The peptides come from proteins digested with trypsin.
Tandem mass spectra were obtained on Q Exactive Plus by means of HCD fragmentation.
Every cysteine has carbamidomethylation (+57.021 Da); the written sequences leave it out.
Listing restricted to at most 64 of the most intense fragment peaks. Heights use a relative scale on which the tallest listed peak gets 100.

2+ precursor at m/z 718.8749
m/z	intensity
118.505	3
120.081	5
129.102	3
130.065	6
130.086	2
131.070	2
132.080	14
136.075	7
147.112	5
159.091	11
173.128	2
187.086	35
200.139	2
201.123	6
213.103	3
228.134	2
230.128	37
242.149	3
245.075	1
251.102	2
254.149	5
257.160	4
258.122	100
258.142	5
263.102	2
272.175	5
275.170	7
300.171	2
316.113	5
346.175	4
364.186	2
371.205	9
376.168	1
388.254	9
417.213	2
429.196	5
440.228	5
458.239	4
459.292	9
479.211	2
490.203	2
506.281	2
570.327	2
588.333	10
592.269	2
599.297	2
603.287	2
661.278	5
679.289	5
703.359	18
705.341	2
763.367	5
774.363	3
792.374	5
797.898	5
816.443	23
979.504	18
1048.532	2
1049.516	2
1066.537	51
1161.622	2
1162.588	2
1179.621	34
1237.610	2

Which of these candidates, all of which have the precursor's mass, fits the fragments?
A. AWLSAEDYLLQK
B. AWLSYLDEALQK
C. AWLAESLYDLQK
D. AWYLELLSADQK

B
b and y ions matched: 10 for A, 13 for B, 8 for C and 5 for D.

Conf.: confident, 99%
Fragment ions: y1-H2O = 129.102; y1-NH3 = 130.086; imm. Y = 136.075; y1 = 147.112; imm. W = 159.091; internal LS-CO = 173.128; internal LS = 201.123; a2 = 230.128; internal LQ = 242.149; internal DE = 245.075; internal SY = 251.102; y2-H2O = 257.160; b2 = 258.122; y2-NH3 = 258.142; internal WL-CO = 272.175; y2 = 275.170; internal WL = 300.171; internal DEA = 316.113; internal LSY-H2O = 346.175; internal LSY = 364.186; b3 = 371.205; y3 = 388.254; internal LDEA = 429.196; b4-H2O = 440.228; b4 = 458.239; y4 = 459.292; internal SYLD = 479.211; y5-H2O = 570.327; y5 = 588.333; b5-H2O = 603.287; y6 = 703.359; y7 = 816.443; y8 = 979.504; y9-H2O = 1048.532; y9-NH3 = 1049.516; y9 = 1066.537; y10 = 1179.621